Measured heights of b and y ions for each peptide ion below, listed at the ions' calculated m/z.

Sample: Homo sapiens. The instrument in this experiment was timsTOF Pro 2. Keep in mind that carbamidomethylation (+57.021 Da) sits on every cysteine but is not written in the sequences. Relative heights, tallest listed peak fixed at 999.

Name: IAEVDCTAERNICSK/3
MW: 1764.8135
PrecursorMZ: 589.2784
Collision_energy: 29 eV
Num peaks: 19
234.145 86 y2
314.171 141 b3
394.175 52 y3
453.727 142 y7++
489.245 156 y8++
507.260 142 y4
528.266 59 b5
539.769 397 y9++
619.784 161 y10++
621.302 186 y5
630.288 177 b11++
677.298 310 y11++
726.832 228 y12++
777.404 117 y6
791.353 465 y13++
826.872 999 y14++
977.483 135 y8
1078.531 76 y9
1259.568 77 b11

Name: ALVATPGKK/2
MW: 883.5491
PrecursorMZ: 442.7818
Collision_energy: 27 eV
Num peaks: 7
275.208 290 y2
284.197 174 b3
429.282 804 y4
530.330 838 y5
601.367 838 y6
700.435 999 y7
813.519 274 y8

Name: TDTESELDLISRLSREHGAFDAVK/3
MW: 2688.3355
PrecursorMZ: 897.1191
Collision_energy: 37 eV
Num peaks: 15
246.181 493 y2
317.218 447 y3
318.130 460 b3
432.245 552 y4
579.314 572 y5
743.400 638 y13++
844.431 191 y8
858.942 125 b15++
891.358 513 b8
900.000 72 y16++
973.474 552 y9
1122.093 368 y20++
1187.069 184 b21++
1222.588 559 b22++
1272.122 999 b23++

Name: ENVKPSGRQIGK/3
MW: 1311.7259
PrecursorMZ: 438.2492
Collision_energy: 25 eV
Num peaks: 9
244.093 583 b2
343.161 204 b3
421.746 999 y8++
485.793 376 y9++
583.817 547 b11++
592.349 320 y11++
745.432 260 y7
842.484 284 y8
868.464 248 b8

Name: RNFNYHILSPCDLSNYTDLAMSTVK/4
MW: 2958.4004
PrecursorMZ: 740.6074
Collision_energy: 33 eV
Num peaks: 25
434.261 468 y4
529.780 452 b8++
564.784 999 y10++
565.301 322 y5
573.296 932 b9++
636.339 401 y6
665.321 169 y12++
695.326 43 b5
701.838 515 b11++
749.423 322 y7
759.351 936 b12++
815.893 814 b13++
832.385 405 b6
859.409 598 b14++
864.450 614 y8
907.919 181 y16++
916.431 543 b15++
945.469 216 b7
965.497 315 y9
1058.553 417 b8
1128.561 330 y10
1145.585 201 b9
1242.604 161 y11
1242.638 283 b10
1329.635 208 y12

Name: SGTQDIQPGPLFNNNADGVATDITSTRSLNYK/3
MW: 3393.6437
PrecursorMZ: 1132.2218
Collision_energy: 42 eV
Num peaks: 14
591.828 914 y10++
602.278 673 b6
649.341 581 y11++
730.337 836 b7
735.383 999 y13++
784.918 460 y14++
870.942 482 y16++
963.482 694 y18++
1094.548 524 b11
1182.648 347 y10
1333.164 723 y25++
1355.659 135 b13
1398.722 404 y12
1511.249 460 y28++

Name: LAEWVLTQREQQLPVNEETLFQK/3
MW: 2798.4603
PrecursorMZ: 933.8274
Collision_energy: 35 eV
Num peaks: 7
275.171 368 y2
500.250 920 b4
765.414 579 y6
798.431 868 b13++
894.457 986 y7
1101.082 657 y18++
1204.621 999 y10